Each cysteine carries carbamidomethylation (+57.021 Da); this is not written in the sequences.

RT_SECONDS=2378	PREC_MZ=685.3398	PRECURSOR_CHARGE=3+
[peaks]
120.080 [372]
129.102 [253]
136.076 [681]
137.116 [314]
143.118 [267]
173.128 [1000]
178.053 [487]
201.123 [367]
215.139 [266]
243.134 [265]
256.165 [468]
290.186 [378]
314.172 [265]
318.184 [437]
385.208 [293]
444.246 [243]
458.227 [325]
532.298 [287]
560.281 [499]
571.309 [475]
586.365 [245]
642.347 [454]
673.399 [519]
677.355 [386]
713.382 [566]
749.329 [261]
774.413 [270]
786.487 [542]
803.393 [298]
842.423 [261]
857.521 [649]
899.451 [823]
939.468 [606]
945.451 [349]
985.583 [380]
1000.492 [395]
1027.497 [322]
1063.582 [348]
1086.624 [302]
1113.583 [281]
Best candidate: LEAAVAQSEQQGEAALSDAR[Label:13C(6)15N(4)]
Probability: 0.99
Modified residues: a heavy SILAC label on R20
Chemical formula: C77[13C]6H138N22[15N]4O34
Mass error: +1.2 ppm
Bonds covered: 11 of 19
Measured neutral mass: 2052.998 Da
Order taken from the database: L1-E2, V5-E9, Q11-G12, S17-D18, A19-R20
Assignments: 215.139 (a2); 243.134 (b2); 256.165 (y2); 314.172 (b3); 385.208 (b4); 458.227 (y4); 571.309 (y5); 642.347 (y6); 713.382 (y7); 842.423 (y8); 899.451 (b9); 1027.497 (b10)

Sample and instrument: The biological source of the sample is Homo sapiens. The study asks how the stress granule nucleator G3BP1 partitions mRNAs and proteins under arsenite-induced oxidative stress in prostate cancer PC-3 cells. For proteomics, APEX proximity labelling compared heavy SILAC cells expressing APEX-G3BP1 with light SILAC cells expressing empty APEX vector, with or without arsenite. Biotinylated proteins were pulled down with streptavidin and the light and heavy samples were mixed per run. Conditions of this sample: strain: PC-3; material: cells; extract: streptavidin pull-down of APEX-biotinylated proteins; silac mix: light empty-vector APEX control and heavy APEX-G3BP1. Proteins were proteolysed with trypsin. Fragmentation was carried out by HCD, with Orbitrap Fusion Lumos as the instrument.